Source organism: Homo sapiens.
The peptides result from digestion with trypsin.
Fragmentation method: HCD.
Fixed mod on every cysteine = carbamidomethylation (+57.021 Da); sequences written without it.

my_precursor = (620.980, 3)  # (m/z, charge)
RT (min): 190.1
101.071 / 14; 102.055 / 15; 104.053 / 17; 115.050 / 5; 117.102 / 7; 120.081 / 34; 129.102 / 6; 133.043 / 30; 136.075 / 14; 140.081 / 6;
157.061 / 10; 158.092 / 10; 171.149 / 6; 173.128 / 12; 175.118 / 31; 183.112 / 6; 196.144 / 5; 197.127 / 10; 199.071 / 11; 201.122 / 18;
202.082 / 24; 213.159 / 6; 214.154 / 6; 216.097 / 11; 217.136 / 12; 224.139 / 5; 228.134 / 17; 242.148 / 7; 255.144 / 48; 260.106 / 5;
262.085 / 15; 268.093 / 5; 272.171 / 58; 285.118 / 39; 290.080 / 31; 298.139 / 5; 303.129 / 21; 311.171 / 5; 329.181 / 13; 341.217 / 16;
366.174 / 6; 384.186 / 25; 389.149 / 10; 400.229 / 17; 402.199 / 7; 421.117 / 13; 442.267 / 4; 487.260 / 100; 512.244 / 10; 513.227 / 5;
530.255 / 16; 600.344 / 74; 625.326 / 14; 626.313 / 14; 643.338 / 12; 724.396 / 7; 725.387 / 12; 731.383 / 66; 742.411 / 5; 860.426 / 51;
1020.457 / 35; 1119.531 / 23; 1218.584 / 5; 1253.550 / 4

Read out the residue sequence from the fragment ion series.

The 3+ precursor ion, m/z 620.980, has neutral mass 1859.918 Da.

For the y series, read from the C-terminus and start from water plus a proton (19.018):
y1 175.118: +156.100 = R
y2 272.171: +97.053 = P
y3 400.229: +128.058 = Q
y4 487.260: +87.031 = S
y5 600.344: +113.084 = L/I
y6 731.383: +131.039 = M
y7 860.426: +129.043 = E
y8 1020.457: +160.031 = C(+57.02)
y9 1119.531: +99.074 = V
y10 1218.584: +99.053 = V
Between the last y ion and the whole peptide (MH+): 642.34 = a gap of unknown composition

Here is the b series, read from the N-terminus and starting from a proton (1.007):
b2 202.082: +201.075 = a gap (could be N + S, in either order)
b3 303.129: +101.047 = T
b4 402.199: +99.070 = V
b5 530.255: +128.056 = Q
b6 643.338: +113.083 = L/I
b7 742.411: +99.073 = V

Sequence with mass gaps: <gap 201.075>TVQLVVCEMLSQPR. L stands for leucine or isoleucine, which have the same mass.

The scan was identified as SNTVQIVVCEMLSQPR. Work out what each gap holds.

The gap of 201.075 is SN, calculated 201.075.
Whole peptide: calculated 1859.923 Da, measured 1859.918.

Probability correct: 99%
Annotation:
y1 175.118
y2 272.171
y3 400.229
y4 487.260
y5 600.344
y6 731.383
y7 860.426
y8 1020.457
y9 1119.531
y10 1218.584
b2 202.082
b3 303.129
b4 402.199
b5 530.255
b6 643.338
b7 742.411
y1-NH3 158.092
y2-NH3 255.144
b3-H2O 285.118
b4-H2O 384.186
b5-H2O 512.244
b5-NH3 513.227
b6-H2O 625.326
b6-NH3 626.313
b7-H2O 724.396
b7-NH3 725.387
internal-TV-CO 173.128
internal-TV-H2O 183.112
internal-TV 201.122
internal-IV 213.159
internal-QI-CO 214.154
internal-NT 216.097
internal-VQ 228.134
internal-QI 242.148
internal-VC 260.106
internal-CE-CO 262.085
internal-CE 290.080
internal-TVQ-H2O 311.171
internal-TVQ 329.181
internal-VQI 341.217
internal-VCE 389.149
internal-CEM 421.117
internal-TVQI 442.267
imm(Q) 101.071
imm(E) 102.055
imm(M) 104.053
imm(C(cam)) 133.043